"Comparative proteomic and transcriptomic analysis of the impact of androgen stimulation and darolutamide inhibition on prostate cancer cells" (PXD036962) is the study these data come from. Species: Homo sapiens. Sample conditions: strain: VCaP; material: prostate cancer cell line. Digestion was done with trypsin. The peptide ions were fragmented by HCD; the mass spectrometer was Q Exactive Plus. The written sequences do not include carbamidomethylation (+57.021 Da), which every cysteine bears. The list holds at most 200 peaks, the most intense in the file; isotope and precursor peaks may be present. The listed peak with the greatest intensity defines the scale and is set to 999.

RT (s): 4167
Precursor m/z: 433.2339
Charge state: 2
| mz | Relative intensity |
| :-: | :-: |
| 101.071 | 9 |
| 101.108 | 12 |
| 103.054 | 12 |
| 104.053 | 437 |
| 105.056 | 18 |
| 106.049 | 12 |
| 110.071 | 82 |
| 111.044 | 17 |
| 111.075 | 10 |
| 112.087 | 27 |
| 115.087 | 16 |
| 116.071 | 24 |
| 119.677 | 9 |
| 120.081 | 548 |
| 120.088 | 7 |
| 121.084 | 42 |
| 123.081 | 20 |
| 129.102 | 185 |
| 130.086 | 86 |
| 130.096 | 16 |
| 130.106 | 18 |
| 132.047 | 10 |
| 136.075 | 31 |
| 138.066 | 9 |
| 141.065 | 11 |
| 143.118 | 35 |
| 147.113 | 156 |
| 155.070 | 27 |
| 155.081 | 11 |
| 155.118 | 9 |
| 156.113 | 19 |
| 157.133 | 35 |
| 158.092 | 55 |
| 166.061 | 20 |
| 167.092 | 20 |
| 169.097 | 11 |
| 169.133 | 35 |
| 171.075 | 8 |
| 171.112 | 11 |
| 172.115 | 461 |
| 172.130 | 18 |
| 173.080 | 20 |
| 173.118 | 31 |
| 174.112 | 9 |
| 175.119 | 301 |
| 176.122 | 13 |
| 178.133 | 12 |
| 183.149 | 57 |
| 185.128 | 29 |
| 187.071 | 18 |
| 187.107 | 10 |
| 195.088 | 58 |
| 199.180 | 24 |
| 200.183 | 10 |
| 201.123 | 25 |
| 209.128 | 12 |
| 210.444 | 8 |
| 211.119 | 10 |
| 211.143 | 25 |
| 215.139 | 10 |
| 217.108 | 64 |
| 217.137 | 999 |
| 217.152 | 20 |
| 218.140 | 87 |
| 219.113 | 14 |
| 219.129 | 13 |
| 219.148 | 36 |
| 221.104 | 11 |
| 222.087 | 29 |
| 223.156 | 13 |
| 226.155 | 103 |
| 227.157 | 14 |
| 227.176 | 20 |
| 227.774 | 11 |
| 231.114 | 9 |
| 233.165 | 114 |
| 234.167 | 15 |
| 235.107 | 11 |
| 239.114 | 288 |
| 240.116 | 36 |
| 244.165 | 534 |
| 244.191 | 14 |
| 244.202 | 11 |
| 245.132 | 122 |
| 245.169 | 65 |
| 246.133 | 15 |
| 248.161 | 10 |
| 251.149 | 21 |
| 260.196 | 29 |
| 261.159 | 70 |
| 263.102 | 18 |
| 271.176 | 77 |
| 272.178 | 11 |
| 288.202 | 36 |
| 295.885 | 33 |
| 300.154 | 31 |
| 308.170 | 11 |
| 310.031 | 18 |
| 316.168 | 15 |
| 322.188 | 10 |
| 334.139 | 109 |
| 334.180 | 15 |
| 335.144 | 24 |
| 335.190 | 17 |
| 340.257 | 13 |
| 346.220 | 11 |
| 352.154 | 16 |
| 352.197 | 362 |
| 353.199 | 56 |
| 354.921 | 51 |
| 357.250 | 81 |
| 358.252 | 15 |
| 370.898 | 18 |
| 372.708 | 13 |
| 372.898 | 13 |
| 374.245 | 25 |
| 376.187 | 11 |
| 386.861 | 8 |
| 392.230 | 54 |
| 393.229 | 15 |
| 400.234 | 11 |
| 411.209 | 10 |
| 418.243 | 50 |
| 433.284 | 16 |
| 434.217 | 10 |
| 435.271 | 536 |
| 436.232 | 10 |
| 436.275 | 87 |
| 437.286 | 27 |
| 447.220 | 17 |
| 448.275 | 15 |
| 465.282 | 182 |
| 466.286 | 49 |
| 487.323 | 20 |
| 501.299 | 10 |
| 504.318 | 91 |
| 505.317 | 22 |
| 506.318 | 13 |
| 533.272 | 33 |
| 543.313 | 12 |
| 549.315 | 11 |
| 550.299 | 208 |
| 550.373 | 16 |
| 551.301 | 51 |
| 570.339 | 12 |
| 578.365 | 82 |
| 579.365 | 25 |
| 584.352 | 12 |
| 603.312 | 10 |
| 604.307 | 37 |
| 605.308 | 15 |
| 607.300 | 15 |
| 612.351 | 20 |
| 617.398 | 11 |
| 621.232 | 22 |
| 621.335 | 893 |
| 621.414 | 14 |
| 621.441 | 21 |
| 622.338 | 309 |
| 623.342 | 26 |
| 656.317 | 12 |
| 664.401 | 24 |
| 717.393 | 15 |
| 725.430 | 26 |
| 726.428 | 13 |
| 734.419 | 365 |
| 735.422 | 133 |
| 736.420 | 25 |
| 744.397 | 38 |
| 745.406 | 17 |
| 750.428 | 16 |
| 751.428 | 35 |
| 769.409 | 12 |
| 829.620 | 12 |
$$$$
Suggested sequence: MLADFLR - 0.90; MIADFLR - 0.10
PTMs: none; Monoisotopic mass: 864.4528 Da; Measured neutral mass: 864.453 Da; Order taken from the database: none
Peak assignments for the leading candidate:
104.053	immonium M
105.056	immonium M iso1
112.087	immonium R-NH3
120.081	immonium F
121.084	immonium F iso1
157.133	int(LA-CO)
158.092	y1-NH3
175.119	y1
176.122	y1 iso1
185.128	int(LA)
187.071	int(AD)
217.137	a2
218.140	a2 iso1
233.165	int(FL-CO)
234.167	int(FL-CO) iso1
235.107	int(DF-CO)
245.132	b2
246.133	b2 iso1
261.159	int(FL)
263.102	int(DF)
271.176	y2-NH3
272.178	y2-NH3 iso1
288.202	y2
300.154	int(LAD)
316.168	b3
334.139	int(ADF)
335.144	int(ADF) iso1
376.187	int(DFL)
418.243	y3-NH3
435.271	y3
436.275	y3 iso1
447.220	int(LADF)
533.272	y4-NH3
550.299	y4
551.301	y4 iso1
604.307	y5-NH3
605.308	y5-NH3 iso1
621.335	y5
622.338	y5 iso1
623.342	y5 iso2
717.393	y6-NH3
734.419	y6
735.422	y6 iso1
736.420	y6 iso2